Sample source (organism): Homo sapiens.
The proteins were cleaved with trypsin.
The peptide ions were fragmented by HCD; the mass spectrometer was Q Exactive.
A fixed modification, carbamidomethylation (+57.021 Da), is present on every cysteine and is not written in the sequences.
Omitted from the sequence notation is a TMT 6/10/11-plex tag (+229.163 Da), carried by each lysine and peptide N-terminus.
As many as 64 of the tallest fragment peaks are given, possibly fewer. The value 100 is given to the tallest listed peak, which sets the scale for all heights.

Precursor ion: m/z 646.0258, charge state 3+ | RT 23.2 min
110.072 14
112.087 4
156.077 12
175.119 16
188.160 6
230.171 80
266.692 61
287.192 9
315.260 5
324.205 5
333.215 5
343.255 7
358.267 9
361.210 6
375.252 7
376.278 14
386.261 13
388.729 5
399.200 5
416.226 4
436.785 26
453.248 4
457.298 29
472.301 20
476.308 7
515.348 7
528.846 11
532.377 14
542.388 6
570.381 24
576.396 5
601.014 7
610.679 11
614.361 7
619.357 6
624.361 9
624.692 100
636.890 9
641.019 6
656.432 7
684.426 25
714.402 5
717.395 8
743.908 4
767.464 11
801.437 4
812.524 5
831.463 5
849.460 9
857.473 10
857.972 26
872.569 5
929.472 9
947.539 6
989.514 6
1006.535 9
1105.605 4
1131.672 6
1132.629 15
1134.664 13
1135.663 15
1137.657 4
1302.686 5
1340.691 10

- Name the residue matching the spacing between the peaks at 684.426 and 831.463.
  The peaks are 147.037 apart, matching methionine (M) with oxidation with residue mass 147.035.

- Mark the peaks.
  * 175.119 = y1
* 532.377 = y2
* 266.692 = y2 2+
* 324.205 = y3 2+
* 388.729 = y4 2+
* 453.248 = y5 2+
* 1006.535 = y6
* 1105.605 = y7
* 287.192 = b1
* 386.261 = b2
* 457.298 = b3
* 570.381 = b4
* 684.426 = b5
* 831.463 = b6
* 515.348 = y2-NH3
* 989.514 = y6-NH3
* 1302.686 = y9-CH4SO
* 767.464 = b6-CH4SO
* 1340.691 = b11-CH4SO
* 358.267 = a2
* 542.388 = a4
* 656.432 = a5
* 624.692 = p-CH4SO 3+
* 112.087 = Imm-R-NH3
* 230.171 = tag ion

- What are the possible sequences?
  GVAINM(ox)VTEEDKR, 99%

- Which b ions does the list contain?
  b1, b2, b3, b4, b5 and b6.

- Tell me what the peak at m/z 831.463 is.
  Peak m/z 831.463 -> b6: the first 6 residues (GVAINM), charge 1+.

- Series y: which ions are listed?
  y1, y2, y3, y4, y5, y6 and y7.